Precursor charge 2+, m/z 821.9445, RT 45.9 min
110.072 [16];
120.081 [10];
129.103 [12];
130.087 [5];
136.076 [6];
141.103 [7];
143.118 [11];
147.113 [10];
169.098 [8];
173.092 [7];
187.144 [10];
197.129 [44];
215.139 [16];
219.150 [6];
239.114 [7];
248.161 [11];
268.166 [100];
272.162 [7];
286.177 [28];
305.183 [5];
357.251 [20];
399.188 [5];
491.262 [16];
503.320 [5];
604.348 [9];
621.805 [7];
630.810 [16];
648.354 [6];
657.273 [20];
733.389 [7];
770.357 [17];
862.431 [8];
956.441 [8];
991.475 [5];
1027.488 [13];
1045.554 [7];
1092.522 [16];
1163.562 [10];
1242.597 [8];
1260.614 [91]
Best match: FVTHIDDQAIAALTK
Chance of being right: 99%
Mods: none | Molecular formula: C74H119N19O23 | Monoisotopic mass: 1641.8726 Da | Mass error: +1.1 ppm | Matched intensity: 18% | Cleavages seen: 7 of 14 | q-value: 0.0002 | Residues the ladder does not order: F1-T3, H4-I5, D6-Q8, A11-L13
Ions assigned: H immonium at 110.07; b9 at 1027.49; y1-H2O at 129.10; y2 at 248.16; y1 at 147.11; F immonium at 120.08; b8 at 956.44; y10 at 1045.55; a2 at 219.15; y12++ at 648.35; y1-NH3 at 130.09; y5 at 503.32
Probable second peptide in the scan: ITAVPATEEEIWGTK/2 at m/z 822.93, with b2 at 215.14; b3 at 286.18; y3 at 305.18; y4 at 491.26; y5 at 604.35; y6 at 733.39; y7 at 862.43; y8 at 991.48; y9 at 1092.52; y10 at 1163.56; y11 at 1260.61

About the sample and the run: Protease used: trypsin. For these spectra the fragmentation method was HCD.